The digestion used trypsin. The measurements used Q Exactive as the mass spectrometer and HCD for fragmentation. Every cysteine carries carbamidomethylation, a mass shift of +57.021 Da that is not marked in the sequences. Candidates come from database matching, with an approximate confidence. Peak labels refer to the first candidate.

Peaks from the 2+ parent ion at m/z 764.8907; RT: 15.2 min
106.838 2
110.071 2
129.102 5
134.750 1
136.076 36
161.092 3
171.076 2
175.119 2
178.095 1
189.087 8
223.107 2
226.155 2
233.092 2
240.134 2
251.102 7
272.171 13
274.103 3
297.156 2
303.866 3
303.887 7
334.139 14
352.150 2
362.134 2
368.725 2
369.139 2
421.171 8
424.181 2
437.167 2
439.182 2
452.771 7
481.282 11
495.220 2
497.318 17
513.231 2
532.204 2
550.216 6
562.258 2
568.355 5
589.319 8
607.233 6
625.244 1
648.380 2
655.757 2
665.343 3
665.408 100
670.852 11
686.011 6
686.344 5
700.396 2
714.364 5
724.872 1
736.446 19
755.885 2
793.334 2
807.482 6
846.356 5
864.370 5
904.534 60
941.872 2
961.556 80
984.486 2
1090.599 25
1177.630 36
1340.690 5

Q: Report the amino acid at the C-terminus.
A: Arginine, i.e. R.

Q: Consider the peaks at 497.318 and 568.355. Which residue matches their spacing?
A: The two peaks differ by 71.037; this matches alanine (A), residue mass 71.037.

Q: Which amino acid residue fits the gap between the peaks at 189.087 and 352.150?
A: It works out to 163.063, which fits tyrosine (Y) (residue mass 163.063).

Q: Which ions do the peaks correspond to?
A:
- y1, 175.119
- y2, 272.171
- y4, 497.318
- y5, 568.355
- y6, 665.408
- y7, 736.446
- y7^2+, 368.725
- y8, 807.482
- y9, 904.534
- y9^2+, 452.771
- y10, 961.556
- y10^2+, 481.282
- y11, 1090.599
- y12, 1177.630
- y12^2+, 589.319
- y13, 1340.690
- y13^2+, 670.852
- y14^2+, 714.364
- b2, 189.087
- b3, 352.150
- b4, 439.182
- b6, 625.244
- b8, 793.334
- b9, 864.370
- y6-NH3, 648.380
- b2-H2O, 171.076
- b3-H2O, 334.139
- b4-H2O, 421.171
- b5-H2O, 550.216
- b6-H2O, 607.233
- b9-H2O, 846.356
- a2, 161.092
- parent-H2O^2+, 755.885
- int SY-CO, 223.107
- int PK, 226.155
- int SY-H2O, 233.092
- int PAA, 240.134
- int SY, 251.102
- int SEG, 274.103
- int GPAA, 297.156
- int YSEG, 437.167
- imm. Y, 136.076

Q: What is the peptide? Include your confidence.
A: TSYSEGPAAPAPKPR [99%]

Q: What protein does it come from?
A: LIM domain-binding protein 3 (LDB3, O75112), residues 382 to 396.

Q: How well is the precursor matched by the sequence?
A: theoretical_mz=764.8914; error=-0.9 ppm.